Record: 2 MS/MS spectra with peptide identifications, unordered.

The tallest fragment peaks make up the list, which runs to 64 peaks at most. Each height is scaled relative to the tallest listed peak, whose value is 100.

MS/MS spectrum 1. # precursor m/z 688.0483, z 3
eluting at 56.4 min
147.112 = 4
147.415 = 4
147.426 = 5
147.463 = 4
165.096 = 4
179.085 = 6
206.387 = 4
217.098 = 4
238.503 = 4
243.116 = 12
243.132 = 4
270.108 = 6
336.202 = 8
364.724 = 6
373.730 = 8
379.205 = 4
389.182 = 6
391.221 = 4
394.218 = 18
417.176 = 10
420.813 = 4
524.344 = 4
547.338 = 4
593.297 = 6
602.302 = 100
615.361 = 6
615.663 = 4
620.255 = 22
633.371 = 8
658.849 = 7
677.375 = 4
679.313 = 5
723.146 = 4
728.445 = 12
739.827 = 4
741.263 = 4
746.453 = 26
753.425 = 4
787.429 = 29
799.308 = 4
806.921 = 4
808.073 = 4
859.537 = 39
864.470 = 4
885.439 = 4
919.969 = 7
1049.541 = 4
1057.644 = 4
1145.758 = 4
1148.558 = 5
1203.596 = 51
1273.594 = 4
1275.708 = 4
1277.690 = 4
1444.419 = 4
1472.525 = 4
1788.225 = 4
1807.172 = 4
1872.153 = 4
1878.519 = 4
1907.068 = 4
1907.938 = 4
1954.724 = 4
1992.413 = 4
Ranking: {"VHVPISIIPGDFPLSSEVR": 0.90}
Error: -1.4 ppm
Share of listed intensity explained: 62%
Cleavages seen: 5 of 18
Observed mass: 2061.123 Da
Assignments:
602.30	y11^2
1203.60	y11
859.54	b8
787.43	y7
746.45	b7
394.22	y7^2
728.45	b7-H2O
417.18	internal-PGDF
633.37	b6
336.20	b3
373.73	b7^2
658.85	y12^2
270.11	internal-PGD
593.30	y11-H2O^2
615.36	b6-H2O
364.72	b7-H2O^2
1275.71	b12
524.34	internal-PISII

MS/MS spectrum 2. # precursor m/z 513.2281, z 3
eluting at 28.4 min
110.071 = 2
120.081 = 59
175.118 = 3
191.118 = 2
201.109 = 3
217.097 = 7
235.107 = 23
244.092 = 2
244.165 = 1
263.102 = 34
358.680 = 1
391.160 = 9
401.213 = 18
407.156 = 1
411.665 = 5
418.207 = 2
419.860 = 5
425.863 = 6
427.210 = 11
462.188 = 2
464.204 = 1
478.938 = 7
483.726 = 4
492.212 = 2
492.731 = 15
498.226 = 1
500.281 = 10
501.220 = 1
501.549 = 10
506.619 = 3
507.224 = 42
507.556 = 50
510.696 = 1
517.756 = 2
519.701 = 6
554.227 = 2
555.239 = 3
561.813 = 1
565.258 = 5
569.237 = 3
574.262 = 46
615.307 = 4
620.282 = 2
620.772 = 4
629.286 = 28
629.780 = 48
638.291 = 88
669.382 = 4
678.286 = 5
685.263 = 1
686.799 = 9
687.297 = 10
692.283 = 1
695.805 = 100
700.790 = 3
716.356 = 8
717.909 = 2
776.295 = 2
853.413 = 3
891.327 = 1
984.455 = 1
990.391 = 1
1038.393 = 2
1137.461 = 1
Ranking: {"FDQYMHTDVPER": 0.99}
Error: -2.8 ppm
Share of listed intensity explained: 91%
Cleavages seen: 10 of 11
Observed mass: 1536.662 Da
Assignments:
695.81	y11^2
638.29	y10^2
120.08	F immonium
507.56	prec-NH3^3
629.78	y10-NH3^2
574.26	y9^2
507.22	prec-H2O^3
263.10	b2
629.29	y10-H2O^2
235.11	a2
401.21	y3
492.73	y8^2
427.21	y7^2
687.30	y11-NH3^2
500.28	y4
686.80	y11-H2O^2
391.16	b3
716.36	y6
519.70	b8^2
425.86	y10^3
411.67	b6^2
565.26	y9-H2O^2
615.31	y5
483.73	y8-H2O^2
569.24	b9^2
201.11	y3^2
853.41	y7
175.12	y1
462.19	b7^2
1038.39	b8
554.23	b4
418.21	y7-H2O^2
110.07	H immonium
244.09	internal-DQ
358.68	y6^2
464.20	y11^3
685.26	b5
984.46	y8
1137.46	b9
407.16	internal-DQY
510.70	b8-H2O^2

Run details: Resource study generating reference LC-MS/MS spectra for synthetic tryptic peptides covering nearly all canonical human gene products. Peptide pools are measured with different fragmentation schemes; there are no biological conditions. Conditions of this sample: run type: standard. MS2 fragmentation method: HCD. The peptides are synthetic standards.